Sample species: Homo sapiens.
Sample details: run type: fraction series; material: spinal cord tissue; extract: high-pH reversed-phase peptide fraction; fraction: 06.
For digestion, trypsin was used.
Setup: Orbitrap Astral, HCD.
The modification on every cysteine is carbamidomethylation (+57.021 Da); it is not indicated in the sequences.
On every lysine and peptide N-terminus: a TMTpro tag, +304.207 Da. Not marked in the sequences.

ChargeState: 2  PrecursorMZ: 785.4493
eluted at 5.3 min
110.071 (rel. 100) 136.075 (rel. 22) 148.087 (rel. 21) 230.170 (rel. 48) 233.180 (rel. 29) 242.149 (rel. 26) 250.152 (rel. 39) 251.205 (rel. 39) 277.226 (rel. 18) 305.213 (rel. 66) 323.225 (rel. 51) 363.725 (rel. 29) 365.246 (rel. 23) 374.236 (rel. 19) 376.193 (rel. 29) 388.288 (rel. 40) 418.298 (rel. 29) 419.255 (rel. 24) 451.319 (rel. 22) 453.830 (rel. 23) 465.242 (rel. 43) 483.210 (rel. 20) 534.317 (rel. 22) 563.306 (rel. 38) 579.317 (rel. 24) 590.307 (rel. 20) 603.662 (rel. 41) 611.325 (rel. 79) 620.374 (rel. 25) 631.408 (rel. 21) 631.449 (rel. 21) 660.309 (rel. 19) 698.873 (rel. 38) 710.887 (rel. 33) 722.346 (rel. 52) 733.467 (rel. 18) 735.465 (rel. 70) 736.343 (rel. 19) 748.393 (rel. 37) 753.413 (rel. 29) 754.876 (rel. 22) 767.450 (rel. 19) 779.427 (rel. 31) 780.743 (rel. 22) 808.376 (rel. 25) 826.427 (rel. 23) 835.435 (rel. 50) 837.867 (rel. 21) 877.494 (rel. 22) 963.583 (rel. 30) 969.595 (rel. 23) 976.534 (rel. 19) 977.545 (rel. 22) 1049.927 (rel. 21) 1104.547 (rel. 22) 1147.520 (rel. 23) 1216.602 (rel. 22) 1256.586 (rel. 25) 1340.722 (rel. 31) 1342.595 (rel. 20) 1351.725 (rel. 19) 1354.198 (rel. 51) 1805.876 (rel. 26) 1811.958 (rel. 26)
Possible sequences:
1. CAADLGLNK [90%]
Mods: only the fixed ones | Monoisotopic mass: 1568.8842 Da | Error: -0.1 ppm | Intensity explained: 18% | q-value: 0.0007 | Precursor neutral mass: 1568.884 Da
Ions assigned:
110.071 (rel. 100) [?] 136.075 (rel. 22) [?] 148.087 (rel. 21) [?] 230.170 (rel. 48) [?] 233.180 (rel. 29) [?] 242.149 (rel. 26) [?] 250.152 (rel. 39) [?] 251.205 (rel. 39) [?] 277.226 (rel. 18) [?] 305.213 (rel. 66) [whole tag] 323.225 (rel. 51) [?] 363.725 (rel. 29) [?] 365.246 (rel. 23) [?] 374.236 (rel. 19) [?] 376.193 (rel. 29) [?] 388.288 (rel. 40) [?] 418.298 (rel. 29) [?] 419.255 (rel. 24) [?] 451.319 (rel. 22) [y1] 453.830 (rel. 23) [?] 465.242 (rel. 43) [b1] 483.210 (rel. 20) [?] 534.317 (rel. 22) [?] 563.306 (rel. 38) [?] 579.317 (rel. 24) [a3] 590.307 (rel. 20) [?] 603.662 (rel. 41) [?] 611.325 (rel. 79) [?] 620.374 (rel. 25) [?] 631.408 (rel. 21) [?] 631.449 (rel. 21) [?] 660.309 (rel. 19) [?] 698.873 (rel. 38) [?] 710.887 (rel. 33) [?] 722.346 (rel. 52) [b4] 733.467 (rel. 18) [?] 735.465 (rel. 70) [y4] 736.343 (rel. 19) [?] 748.393 (rel. 37) [?] 753.413 (rel. 29) [?] 754.876 (rel. 22) [?] 767.450 (rel. 19) [?] 779.427 (rel. 31) [?] 780.743 (rel. 22) [?] 808.376 (rel. 25) [?] 826.427 (rel. 23) [?] 835.435 (rel. 50) [b5] 837.867 (rel. 21) [?] 877.494 (rel. 22) [?] 963.583 (rel. 30) [y6] 969.595 (rel. 23) [?] 976.534 (rel. 19) [?] 977.545 (rel. 22) [?] 1049.927 (rel. 21) [?] 1104.547 (rel. 22) [?] 1147.520 (rel. 23) [?] 1216.602 (rel. 22) [?] 1256.586 (rel. 25) [?] 1340.722 (rel. 31) [?] 1342.595 (rel. 20) [?] 1351.725 (rel. 19) [?] 1354.198 (rel. 51) [?] 1805.876 (rel. 26) [?] 1811.958 (rel. 26) [?]